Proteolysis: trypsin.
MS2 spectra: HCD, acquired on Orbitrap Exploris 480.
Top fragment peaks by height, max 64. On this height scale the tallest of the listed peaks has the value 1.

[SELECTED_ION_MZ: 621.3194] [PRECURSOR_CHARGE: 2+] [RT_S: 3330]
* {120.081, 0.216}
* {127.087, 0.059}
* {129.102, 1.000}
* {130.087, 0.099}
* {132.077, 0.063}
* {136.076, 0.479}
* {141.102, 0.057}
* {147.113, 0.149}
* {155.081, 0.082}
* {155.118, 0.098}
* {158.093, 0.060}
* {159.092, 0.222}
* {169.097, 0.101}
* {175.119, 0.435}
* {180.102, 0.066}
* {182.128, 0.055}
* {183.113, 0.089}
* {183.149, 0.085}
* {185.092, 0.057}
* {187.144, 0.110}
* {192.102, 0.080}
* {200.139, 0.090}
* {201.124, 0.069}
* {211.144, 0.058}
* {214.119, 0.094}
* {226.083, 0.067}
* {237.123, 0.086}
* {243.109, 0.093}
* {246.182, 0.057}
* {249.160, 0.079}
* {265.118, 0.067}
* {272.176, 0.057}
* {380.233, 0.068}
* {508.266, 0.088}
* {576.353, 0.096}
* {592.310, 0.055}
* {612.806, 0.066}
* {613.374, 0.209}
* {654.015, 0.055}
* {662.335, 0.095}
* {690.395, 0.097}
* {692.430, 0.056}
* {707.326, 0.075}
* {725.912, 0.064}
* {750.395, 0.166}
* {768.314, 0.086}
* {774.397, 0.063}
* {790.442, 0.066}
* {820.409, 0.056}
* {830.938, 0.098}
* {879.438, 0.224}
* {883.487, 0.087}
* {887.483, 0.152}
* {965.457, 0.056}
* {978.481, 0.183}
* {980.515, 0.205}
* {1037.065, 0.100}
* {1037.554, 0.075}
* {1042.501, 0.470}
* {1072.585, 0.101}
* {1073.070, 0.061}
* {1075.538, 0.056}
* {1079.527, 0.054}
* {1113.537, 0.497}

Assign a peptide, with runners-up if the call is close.
KAYEELFWR, near certain, 99%

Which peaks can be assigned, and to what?
| m/z | ion |
|---|---|
| 1113.537 | y8 |
| 136.076 | imm. Y |
| 1042.501 | y7 |
| 175.119 | y1 |
| 879.438 | y6 |
| 159.092 | imm. W |
| 120.081 | imm. F |
| 750.395 | y5 |
| 200.139 | b2 |
| 183.113 | b2-NH3 |
| 508.266 | y3 |
| 612.806 | precursor-NH3++ |
| 158.093 | y1-NH3 |
| 182.128 | b2-H2O |

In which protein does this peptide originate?
Inactive ubiquitin thioesterase OTULINL (OTULINL, Q9NUU6), residues 116 to 124.

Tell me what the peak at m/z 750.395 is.
That peak, m/z 750.395, is y5: the last 5 residues (ELFWR), charge 1+.

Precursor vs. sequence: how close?
Error in ppm: +0.2 (calculated m/z 621.3193).